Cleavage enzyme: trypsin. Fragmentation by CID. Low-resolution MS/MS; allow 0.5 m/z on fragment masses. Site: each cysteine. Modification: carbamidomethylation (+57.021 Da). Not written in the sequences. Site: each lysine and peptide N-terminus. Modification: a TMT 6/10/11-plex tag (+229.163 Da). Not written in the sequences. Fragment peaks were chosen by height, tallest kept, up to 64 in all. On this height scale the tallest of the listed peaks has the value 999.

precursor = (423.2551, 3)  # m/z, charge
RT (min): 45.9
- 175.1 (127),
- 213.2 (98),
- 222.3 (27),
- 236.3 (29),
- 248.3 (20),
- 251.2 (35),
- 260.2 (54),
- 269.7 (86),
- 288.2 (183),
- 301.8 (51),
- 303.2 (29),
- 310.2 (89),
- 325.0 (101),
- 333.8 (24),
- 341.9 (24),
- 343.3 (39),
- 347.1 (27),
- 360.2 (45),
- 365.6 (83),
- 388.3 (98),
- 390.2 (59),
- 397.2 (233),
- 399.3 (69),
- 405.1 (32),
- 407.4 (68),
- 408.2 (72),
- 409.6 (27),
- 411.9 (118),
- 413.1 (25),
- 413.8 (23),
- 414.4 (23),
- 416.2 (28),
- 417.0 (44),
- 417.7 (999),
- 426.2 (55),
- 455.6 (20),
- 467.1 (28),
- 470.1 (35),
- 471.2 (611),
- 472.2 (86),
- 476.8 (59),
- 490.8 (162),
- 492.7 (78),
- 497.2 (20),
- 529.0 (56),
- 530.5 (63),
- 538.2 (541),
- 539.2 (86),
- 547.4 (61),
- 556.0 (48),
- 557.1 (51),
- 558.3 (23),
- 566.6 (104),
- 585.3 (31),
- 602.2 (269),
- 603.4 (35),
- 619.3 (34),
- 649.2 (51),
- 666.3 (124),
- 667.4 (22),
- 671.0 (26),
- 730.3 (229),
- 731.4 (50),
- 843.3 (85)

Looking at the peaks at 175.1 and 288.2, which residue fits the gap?
The step is 113.1; leucine or isoleucine (L/I) has residue mass 113.1 and matches it.

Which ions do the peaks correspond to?
y1 175.1
y3++ 213.2
y4++ 269.7
y2 288.2
y5++ 333.8
b1 343.3
b4++ 365.6
y6++ 399.3
b2 471.2
b2 M+1 472.2
b6++ 490.8
y4 538.2
y4 M+1 539.2
b7++ 547.4
b3 602.2
b3 M+1 603.4
y5 666.3
y5 M+1 667.4
b4 730.3
b4 M+1 731.4

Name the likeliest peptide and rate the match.
1. LQMQLHLR (confidence 99%)

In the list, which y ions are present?
y1, y2, y3, y4, y5 and y6.